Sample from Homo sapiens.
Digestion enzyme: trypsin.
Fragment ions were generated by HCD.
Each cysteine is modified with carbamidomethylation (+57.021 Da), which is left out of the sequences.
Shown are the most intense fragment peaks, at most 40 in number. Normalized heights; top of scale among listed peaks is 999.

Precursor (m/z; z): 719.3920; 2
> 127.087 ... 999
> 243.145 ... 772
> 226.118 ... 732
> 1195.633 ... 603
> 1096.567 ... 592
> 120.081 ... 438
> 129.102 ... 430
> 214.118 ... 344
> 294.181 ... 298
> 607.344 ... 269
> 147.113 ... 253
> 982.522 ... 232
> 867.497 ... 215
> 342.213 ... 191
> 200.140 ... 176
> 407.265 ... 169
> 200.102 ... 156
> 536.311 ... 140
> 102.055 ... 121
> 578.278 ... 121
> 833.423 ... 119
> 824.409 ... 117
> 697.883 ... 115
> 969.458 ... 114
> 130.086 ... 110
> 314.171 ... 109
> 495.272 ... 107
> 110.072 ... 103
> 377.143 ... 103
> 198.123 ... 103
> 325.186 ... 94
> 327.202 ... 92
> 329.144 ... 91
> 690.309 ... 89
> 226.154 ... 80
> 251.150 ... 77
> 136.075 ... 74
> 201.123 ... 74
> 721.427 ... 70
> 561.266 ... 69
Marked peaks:
102.055 E immonium
120.081 F immonium
129.102 y1-H2O
130.086 y1-NH3
147.113 y1
214.118 internal VN
226.118 b2-NH3
243.145 b2
294.181 y2
314.171 internal LAE
325.186 b3-NH3
329.144 internal VND
342.213 b3
377.143 internal NDF
407.265 y3
536.311 y4
607.344 y5
867.497 y7
982.522 y8
1096.567 y9
1195.633 y10
Ranking:
1. (carb)-AKVNDFLAEIFK	0.99
PTMs: carbamylation on the N-terminus; Precursor mass error: +2.1 ppm; Bond coverage: 9 of 11; Protein: Cytoskeleton-associated protein 5 (CKAP5, Q14008); Location: 1827-1838; Protein's organism: Homo sapiens; Order not shown by the fragments: A1-K2, F6-L7